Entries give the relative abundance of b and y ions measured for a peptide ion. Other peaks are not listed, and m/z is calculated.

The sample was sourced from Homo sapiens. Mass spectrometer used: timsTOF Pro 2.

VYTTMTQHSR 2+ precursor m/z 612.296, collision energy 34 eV
    moz: 399.210; height: 41; id: y3
    moz: 527.268; height: 100; id: y4
    moz: 628.316; height: 77; id: y5
    moz: 759.357; height: 33; id: y6
    moz: 860.404; height: 52; id: y7
    moz: 961.452; height: 36; id: y8
    moz: 962.440; height: 14; id: b8

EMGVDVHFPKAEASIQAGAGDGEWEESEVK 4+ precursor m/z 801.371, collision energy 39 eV
    moz: 375.224; height: 10; id: y3
    moz: 453.714; height: 53; id: y7(2+)
    moz: 462.256; height: 20; id: y4
    moz: 532.207; height: 27; id: b5
    moz: 591.298; height: 73; id: y5
    moz: 631.276; height: 10; id: b6
    moz: 720.341; height: 100; id: y6
    moz: 768.334; height: 60; id: b7
    moz: 796.347; height: 87; id: y15(2+)
    moz: 906.420; height: 64; id: y7
    moz: 915.403; height: 12; id: b8
    moz: 934.454; height: 37; id: b18(2+)
    moz: 969.973; height: 36; id: b19(2+)
    moz: 1035.463; height: 36; id: y8
    moz: 1084.507; height: 46; id: b22(2+)
    moz: 1092.484; height: 11; id: y9
    moz: 1140.551; height: 24; id: b10
    moz: 1149.029; height: 41; id: b23(2+)
    moz: 1207.511; height: 26; id: y10
    moz: 1264.533; height: 81; id: y11
    moz: 1306.590; height: 26; id: b25(2+)
    moz: 1463.629; height: 15; id: y14

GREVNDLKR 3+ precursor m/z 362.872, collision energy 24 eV
    moz: 303.214; height: 84; id: y2
    moz: 343.172; height: 77; id: b3
    moz: 416.298; height: 19; id: y3
    moz: 442.241; height: 66; id: b4
    moz: 645.368; height: 45; id: y5
    moz: 671.311; height: 100; id: b6

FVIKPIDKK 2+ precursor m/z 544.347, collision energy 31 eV
    moz: 247.144; height: 13; id: b2
    moz: 275.208; height: 8; id: y2
    moz: 360.228; height: 9; id: b3
    moz: 390.235; height: 22; id: y3
    moz: 488.323; height: 6; id: b4
    moz: 503.319; height: 7; id: y4
    moz: 585.376; height: 12; id: b5
    moz: 600.372; height: 100; id: y5
    moz: 698.460; height: 2; id: b6
    moz: 728.466; height: 23; id: y6
    moz: 813.487; height: 7; id: b7
    moz: 841.551; height: 32; id: y7
    moz: 940.619; height: 2; id: y8
    moz: 941.582; height: 3; id: b8

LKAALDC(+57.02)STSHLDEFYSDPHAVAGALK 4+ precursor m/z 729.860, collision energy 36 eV
    moz: 242.186; height: 28; id: b2
    moz: 313.223; height: 63; id: b3
    moz: 383.732; height: 30; id: y8(2+)
    moz: 384.261; height: 22; id: b4
    moz: 432.259; height: 100; id: y9(2+)
    moz: 459.293; height: 38; id: y5
    moz: 489.772; height: 86; id: y10(2+)
    moz: 497.345; height: 8; id: b5
    moz: 533.288; height: 50; id: y11(2+)
    moz: 558.361; height: 59; id: y6
    moz: 612.372; height: 8; id: b6
    moz: 614.820; height: 22; id: y12(2+)
    moz: 629.398; height: 62; id: y7
    moz: 688.354; height: 8; id: y13(2+)
    moz: 766.457; height: 8; id: y8
    moz: 771.367; height: 51; id: b14(2+)
    moz: 772.402; height: 64; id: b7
    moz: 863.510; height: 35; id: y9
    moz: 926.433; height: 35; id: b16(2+)
    moz: 935.460; height: 18; id: y17(2+)
    moz: 978.537; height: 21; id: y10
    moz: 1027.462; height: 59; id: b18(2+)
    moz: 1047.514; height: 22; id: b10
    moz: 1065.569; height: 42; id: y11
    moz: 1073.016; height: 31; id: y20(2+)
    moz: 1153.031; height: 18; id: y21(2+)
    moz: 1184.573; height: 8; id: b11
    moz: 1210.545; height: 34; id: y22(2+)
    moz: 1228.632; height: 10; id: y12
    moz: 1688.795; height: 48; id: b15

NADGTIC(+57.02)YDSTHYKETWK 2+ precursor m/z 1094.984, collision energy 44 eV
    moz: 563.282; height: 22; id: y4
    moz: 895.361; height: 86; id: b8
    moz: 991.500; height: 58; id: y7
    moz: 1179.579; height: 48; id: y9
    moz: 1498.590; height: 100; id: b13

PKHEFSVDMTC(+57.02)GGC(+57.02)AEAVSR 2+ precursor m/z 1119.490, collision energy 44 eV
    moz: 432.257; height: 100; id: y4
    moz: 639.325; height: 71; id: b5
    moz: 825.425; height: 16; id: b7
    moz: 906.410; height: 30; id: y9
    moz: 940.452; height: 31; id: b8
    moz: 1298.529; height: 83; id: y12
    moz: 1413.556; height: 37; id: y13

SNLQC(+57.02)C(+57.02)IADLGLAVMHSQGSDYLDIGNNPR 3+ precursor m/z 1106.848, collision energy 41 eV
    moz: 315.166; height: 60; id: b3
    moz: 443.225; height: 85; id: b4
    moz: 500.258; height: 17; id: y4
    moz: 557.279; height: 45; id: y5
    moz: 603.255; height: 80; id: b5
    moz: 670.363; height: 88; id: y6
    moz: 763.286; height: 51; id: b6
    moz: 785.390; height: 15; id: y7
    moz: 876.370; height: 75; id: b7
    moz: 947.407; height: 49; id: b8
    moz: 951.942; height: 35; id: y17(2+)
    moz: 987.460; height: 75; id: y18(2+)
    moz: 1028.474; height: 80; id: b19(2+)
    moz: 1062.434; height: 80; id: b9
    moz: 1072.513; height: 100; id: y20(2+)
    moz: 1129.055; height: 91; id: y21(2+)
    moz: 1175.518; height: 15; id: b10
    moz: 1186.569; height: 52; id: y22(2+)
    moz: 1222.087; height: 37; id: y23(2+)
    moz: 1278.629; height: 15; id: y24(2+)
    moz: 1325.091; height: 38; id: b24(2+)
    moz: 1358.645; height: 58; id: y25(2+)
    moz: 1438.660; height: 17; id: y26(2+)
    moz: 1502.689; height: 40; id: y27(2+)
    moz: 1559.231; height: 71; id: y28(2+)

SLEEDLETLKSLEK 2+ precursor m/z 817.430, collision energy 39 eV
    moz: 276.155; height: 13; id: y2
    moz: 330.166; height: 33; id: b3
    moz: 459.209; height: 62; id: b4
    moz: 476.271; height: 100; id: y4
    moz: 574.235; height: 94; id: b5
    moz: 604.366; height: 30; id: y5
    moz: 687.320; height: 66; id: b6
    moz: 717.451; height: 11; id: y6
    moz: 818.498; height: 37; id: y7
    moz: 947.541; height: 11; id: y8
    moz: 1030.494; height: 41; id: b9
    moz: 1060.625; height: 12; id: y9
    moz: 1175.652; height: 28; id: y10
    moz: 1245.621; height: 39; id: b11
    moz: 1304.694; height: 11; id: y11
    moz: 1358.705; height: 13; id: b12
    moz: 1433.737; height: 51; id: y12
    moz: 1487.748; height: 43; id: b13

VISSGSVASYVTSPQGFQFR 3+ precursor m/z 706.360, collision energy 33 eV
    moz: 300.192; height: 100; id: b3
    moz: 387.224; height: 59; id: b4
    moz: 440.227; height: 88; id: y7(2+)
    moz: 483.743; height: 51; id: y8(2+)
    moz: 531.277; height: 34; id: b6
    moz: 583.801; height: 32; id: y10(2+)
    moz: 597.314; height: 27; id: y4
    moz: 630.346; height: 34; id: b7
    moz: 654.336; height: 81; id: y5
    moz: 701.383; height: 56; id: b8
    moz: 782.394; height: 30; id: y6
    moz: 788.415; height: 21; id: b9
    moz: 879.447; height: 82; id: y7
    moz: 966.479; height: 16; id: y8
    moz: 1050.547; height: 14; id: b11
    moz: 1067.527; height: 88; id: y9
    moz: 1166.595; height: 63; id: y10
    moz: 1329.659; height: 14; id: y11
    moz: 1416.691; height: 14; id: y12